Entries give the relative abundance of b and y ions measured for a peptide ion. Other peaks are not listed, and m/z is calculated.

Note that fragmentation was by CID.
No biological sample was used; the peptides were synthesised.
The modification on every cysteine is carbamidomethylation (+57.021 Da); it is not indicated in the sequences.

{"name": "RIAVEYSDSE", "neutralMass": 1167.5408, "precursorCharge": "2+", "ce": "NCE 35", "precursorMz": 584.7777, "mzs": [569.3406, 511.2511, 934.4629, 732.4039, 600.2148, 729.2574, 440.2980, 235.0925, 437.1514, 1021.4949, 819.4359, 828.3257, 341.2296, 467.7351, 270.1924, 285.1739, 350.1194], "intensities": [999, 979, 829, 569, 519, 490, 470, 420, 390, 350, 320, 210, 200, 100, 70, 60, 60], "annotation": ["b5", "b9++", "b8", "b6", "y5", "y6", "b4", "y2", "y4", "b9", "b7", "y7", "b3", "b8++", "b2", "b5++", "y3"]}

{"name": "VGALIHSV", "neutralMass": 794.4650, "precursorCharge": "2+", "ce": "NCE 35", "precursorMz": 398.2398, "mzs": [455.2613, 639.3824, 696.4039, 568.3453, 157.0972, 342.1772, 341.2183, 228.1343, 339.7003, 678.3933, 348.7056, 205.1183, 320.1949, 591.3613, 118.0863, 284.6763, 454.3024, 296.1843], "intensities": [999, 854, 782, 695, 579, 492, 463, 391, 391, 319, 275, 232, 217, 174, 145, 101, 101, 58], "annotation": ["y4", "y6", "y7", "y5", "b2", "y3", "b4", "b3", "b7++", "b7", "y7++", "y2", "y6++", "b6", "y1", "y5++", "b5", "b6++"]}

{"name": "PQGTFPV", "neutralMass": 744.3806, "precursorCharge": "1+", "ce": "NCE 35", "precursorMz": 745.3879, "mzs": [531.2562, 628.3090, 283.1401, 384.1878, 226.1186, 362.2074, 215.1390, 520.2766, 648.3351], "intensities": [999, 160, 130, 130, 90, 80, 30, 30, 30], "annotation": ["b5", "b6", "b3", "b4", "b2", "y3", "y2", "y5", "y6"]}

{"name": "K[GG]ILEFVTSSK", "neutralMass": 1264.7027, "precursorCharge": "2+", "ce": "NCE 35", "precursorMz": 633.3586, "mzs": [910.4880, 797.4039, 668.3614, 356.2292, 469.3133, 422.2245, 844.4927, 521.2930, 598.3559, 321.1768, 1023.5721, 745.4243, 945.5404, 234.1448, 1032.5724, 1119.6045], "intensities": [999, 340, 200, 180, 180, 140, 90, 80, 80, 60, 60, 50, 40, 20, 20, 20], "annotation": ["y8", "y7", "y6", "b2", "b3", "y4", "b6", "y5", "b4", "y3", "y9", "b5", "b7", "y2", "b8", "b9"]}

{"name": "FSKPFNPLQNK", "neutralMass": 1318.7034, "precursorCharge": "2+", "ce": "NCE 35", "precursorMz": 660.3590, "mzs": [957.5153, 543.3087, 599.3511, 721.3668, 713.3940, 586.8248, 1059.5621, 363.2027, 860.4625, 931.5036, 261.1557, 607.3239, 389.2143, 1173.6051, 479.2613, 1085.6102], "intensities": [999, 330, 160, 70, 60, 50, 50, 40, 40, 40, 30, 30, 20, 20, 10, 10], "annotation": ["y8", "y9++", "y5", "b6", "y6", "y10++", "b9", "b3", "y7", "b8", "y2", "b5", "y3", "b10", "y8++", "y9"]}

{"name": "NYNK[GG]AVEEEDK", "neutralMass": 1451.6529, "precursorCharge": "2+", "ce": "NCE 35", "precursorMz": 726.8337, "mzs": [669.8123, 819.3730, 649.2675, 748.3359, 588.2806, 520.2249, 804.3999, 1061.5110, 1175.5538, 634.2944, 1062.4851, 933.4424, 705.3315, 262.1397, 392.1565, 391.1823, 1191.5277, 531.2591, 278.1135, 1306.5546, 374.6716, 531.7462, 653.7809], "intensities": [999, 949, 749, 470, 410, 370, 300, 290, 290, 230, 190, 170, 160, 130, 130, 100, 100, 90, 80, 80, 60, 20, 20], "annotation": ["y10++", "y7", "y5", "y6", "y9++", "y4", "b6", "y8", "y9", "b4", "b8", "b7", "b5", "y2", "b3", "y3", "b9", "y8++", "b2", "b10", "y6++", "b8++", "b10++"]}

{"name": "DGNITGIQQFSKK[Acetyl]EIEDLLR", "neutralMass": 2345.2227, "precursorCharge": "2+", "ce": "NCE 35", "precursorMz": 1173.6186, "mzs": [1116.1051, 1057.5887, 1272.7158, 974.0309, 1419.7842, 1675.9014, 887.4833, 1547.8428, 401.2871, 758.4407, 1947.0546, 1030.5730, 923.5071, 1185.6837, 516.3140, 1945.9502, 645.3566, 1846.0068, 1087.5944, 1459.7540, 1588.7965, 1830.9232, 671.3359, 838.4543, 1074.5215, 558.2518, 799.3945, 894.9963, 915.9653, 927.4531, 1701.8806, 1788.9855, 400.1827, 1289.6484], "intensities": [999, 300, 290, 280, 230, 190, 170, 140, 130, 130, 130, 100, 90, 90, 80, 80, 70, 70, 60, 50, 50, 40, 30, 30, 30, 20, 20, 20, 20, 20, 20, 20, 10, 10], "annotation": ["y19++", "y8", "y10", "y16++", "y11", "y13", "y7", "y12", "y3", "y6", "y16", "y17++", "y15++", "y9", "y4", "b17", "y5", "y15", "y18++", "b13", "b14", "b16", "b7", "y13++", "b10", "b6", "b8", "y14++", "b16++", "b9", "b15", "y14", "b4", "b12"]}

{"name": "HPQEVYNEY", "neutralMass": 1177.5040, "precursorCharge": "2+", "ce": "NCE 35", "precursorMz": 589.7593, "mzs": [499.2223, 997.4374, 754.3519, 868.3948, 425.1667, 182.0812, 311.1237, 434.7010, 492.2201, 235.1190, 246.6137, 687.2985, 944.3996, 363.1775], "intensities": [999, 679, 340, 280, 170, 140, 100, 60, 50, 40, 40, 30, 20, 10], "annotation": ["b8++", "b8", "b6", "b7", "y3", "y1", "y2", "b7++", "b4", "b2", "b4++", "y5", "y7", "b3"]}

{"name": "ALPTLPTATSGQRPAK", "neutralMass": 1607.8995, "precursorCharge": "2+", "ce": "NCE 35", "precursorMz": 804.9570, "mzs": [712.8964, 1113.6011, 557.3042, 496.3130, 613.8462, 844.4636, 383.2289, 743.4158, 656.3839, 769.4385, 915.5007, 1226.6852, 1424.7856, 315.2027, 1016.5483, 1294.7114], "intensities": [999, 509, 90, 40, 40, 40, 30, 30, 20, 20, 20, 20, 20, 10, 10, 10], "annotation": ["y14++", "y11", "y11++", "b5", "y12++", "y8", "b4", "y7", "y6", "y15++", "y9", "y12", "y14", "y3", "y10", "b13"]}

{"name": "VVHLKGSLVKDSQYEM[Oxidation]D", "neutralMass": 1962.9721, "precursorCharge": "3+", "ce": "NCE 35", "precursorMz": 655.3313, "mzs": [842.4568, 634.4035, 588.8586, 915.9745, 883.4249, 777.9355, 696.4039, 573.1861, 281.0802, 531.3452, 632.3746, 622.2792, 933.5880, 410.1228, 834.5196, 467.2976, 814.8954, 336.2030, 721.4355, 903.3036, 1031.3986, 577.3820, 701.2447, 788.2767, 199.1441, 417.7634, 449.2871, 516.2029, 565.7372, 758.3534], "intensities": [999, 679, 509, 300, 260, 240, 210, 140, 130, 130, 110, 100, 90, 70, 70, 60, 50, 40, 40, 40, 40, 30, 30, 30, 20, 20, 20, 20, 20, 20], "annotation": ["b15++", "b6", "b11++", "b16++", "y15++", "b14++", "b13++", "y4", "y2", "b10++", "b12++", "y10++", "b9", "y3", "b8", "b9++", "y14++", "b3", "b7", "y7", "y8", "b5", "y5", "y6", "b2", "b8++", "b4", "y8++", "y9++", "y13++"]}

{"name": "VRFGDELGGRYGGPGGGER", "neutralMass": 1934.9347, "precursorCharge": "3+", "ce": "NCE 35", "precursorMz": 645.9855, "mzs": [681.3315, 575.2936, 616.8102, 840.8899, 881.4188, 704.3362, 682.8389, 849.3849, 817.4203, 544.2858, 686.3217, 629.3002, 767.3557, 572.2787, 788.3868, 560.2681, 759.8760, 475.2259, 503.2467, 531.7574, 874.4418, 256.1768, 418.2045, 625.8174, 286.6430, 315.1537, 361.1830, 403.2452, 437.7245, 460.2667, 731.3653, 931.4632, 343.6645, 425.1961, 654.3282, 738.8449], "intensities": [999, 699, 699, 579, 430, 290, 230, 220, 200, 190, 190, 150, 130, 120, 90, 70, 70, 50, 50, 50, 50, 40, 30, 30, 20, 20, 20, 20, 20, 20, 20, 20, 10, 10, 10, 10], "annotation": ["y14++", "b5", "y13++", "y17++", "b18++", "b6", "b13++", "y9", "b7", "b10++", "y8", "y7", "y16++", "y6", "b16++", "y12++", "b15++", "y5", "y10++", "y11++", "b8", "b2", "y4", "b11++", "y6++", "y7++", "y3", "b3", "b8++", "b4", "b14++", "b9", "y8++", "y9++", "b12++", "y15++"]}

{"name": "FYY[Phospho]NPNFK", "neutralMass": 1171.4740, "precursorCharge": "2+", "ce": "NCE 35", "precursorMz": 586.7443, "mzs": [862.3495, 505.2769, 554.1687, 619.3198, 311.1390, 668.2116, 1025.4128, 1026.3757, 294.1812, 879.3073, 408.2242], "intensities": [999, 160, 140, 140, 130, 100, 80, 40, 20, 20, 10], "annotation": ["y6", "y4", "b3", "y5", "b2", "b4", "y7", "b7", "y2", "b6", "y3"]}